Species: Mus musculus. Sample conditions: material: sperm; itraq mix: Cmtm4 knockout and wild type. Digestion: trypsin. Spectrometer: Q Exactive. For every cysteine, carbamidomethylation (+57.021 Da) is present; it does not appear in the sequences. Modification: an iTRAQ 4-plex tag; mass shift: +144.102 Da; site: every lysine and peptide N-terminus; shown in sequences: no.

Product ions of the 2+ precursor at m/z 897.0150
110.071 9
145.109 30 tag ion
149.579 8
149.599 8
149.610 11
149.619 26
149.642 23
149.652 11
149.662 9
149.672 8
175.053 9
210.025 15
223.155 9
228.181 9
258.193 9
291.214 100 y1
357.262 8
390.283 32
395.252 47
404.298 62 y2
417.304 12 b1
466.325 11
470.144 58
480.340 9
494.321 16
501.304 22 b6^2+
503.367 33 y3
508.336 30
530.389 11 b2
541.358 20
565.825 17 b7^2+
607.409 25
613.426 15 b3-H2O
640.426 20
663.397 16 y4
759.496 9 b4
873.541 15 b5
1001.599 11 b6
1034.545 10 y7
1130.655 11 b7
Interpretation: KLTQNQECVLK - 99%
PTMs: only the fixed ones
Formula: C69[13C]9H137N20[15N]3O22S
Mass error: -4.9 ppm
Intensity explained: 46%
From protein: Coiled-coil domain-containing protein 136 (Ccdc136, Q3TVA9)
Measured neutral mass: 1792.015 Da
Order not fixed by the main ion series: T3-Q4